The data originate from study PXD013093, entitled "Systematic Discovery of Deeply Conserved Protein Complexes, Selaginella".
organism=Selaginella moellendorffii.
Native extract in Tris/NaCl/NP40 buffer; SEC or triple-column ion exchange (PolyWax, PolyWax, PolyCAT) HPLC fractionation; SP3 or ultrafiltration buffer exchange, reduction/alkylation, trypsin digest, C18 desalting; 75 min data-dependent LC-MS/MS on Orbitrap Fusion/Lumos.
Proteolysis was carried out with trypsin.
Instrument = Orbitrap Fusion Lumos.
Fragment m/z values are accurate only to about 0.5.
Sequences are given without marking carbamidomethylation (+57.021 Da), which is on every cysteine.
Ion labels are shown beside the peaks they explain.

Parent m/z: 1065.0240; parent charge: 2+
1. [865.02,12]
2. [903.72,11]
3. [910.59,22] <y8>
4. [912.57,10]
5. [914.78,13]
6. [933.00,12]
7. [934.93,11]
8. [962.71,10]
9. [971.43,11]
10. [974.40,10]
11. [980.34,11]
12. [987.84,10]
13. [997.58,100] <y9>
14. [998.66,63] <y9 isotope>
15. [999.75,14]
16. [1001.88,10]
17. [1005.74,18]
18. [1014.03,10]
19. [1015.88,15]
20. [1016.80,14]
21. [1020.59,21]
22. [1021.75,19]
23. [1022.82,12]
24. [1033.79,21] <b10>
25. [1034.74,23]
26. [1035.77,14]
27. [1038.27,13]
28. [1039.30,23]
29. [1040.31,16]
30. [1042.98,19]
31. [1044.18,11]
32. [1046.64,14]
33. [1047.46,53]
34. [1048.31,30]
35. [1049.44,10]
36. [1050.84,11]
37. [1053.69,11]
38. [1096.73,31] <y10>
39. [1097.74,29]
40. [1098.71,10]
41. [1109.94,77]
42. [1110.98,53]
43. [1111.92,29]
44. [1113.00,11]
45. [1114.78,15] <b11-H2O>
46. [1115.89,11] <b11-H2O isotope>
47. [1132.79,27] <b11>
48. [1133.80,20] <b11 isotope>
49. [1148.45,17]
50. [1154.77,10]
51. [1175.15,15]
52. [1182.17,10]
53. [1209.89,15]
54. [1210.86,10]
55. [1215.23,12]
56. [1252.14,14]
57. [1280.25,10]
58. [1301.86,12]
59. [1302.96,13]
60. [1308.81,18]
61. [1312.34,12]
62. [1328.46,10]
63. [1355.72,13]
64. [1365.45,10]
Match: GILGYTEDALVSTDFIGDSR, probability 0.90
Share of listed intensity explained: 25%
Bonds covered: 3 of 19
Protein match: Glyceraldehyde-3-phosphate dehydrogenase (SELMODRAFT_169833, D8RB93)
Protein positions: 278-297
Organism: Selaginella moellendorffii
Residues the ladder does not order: G1-L10, T13-R20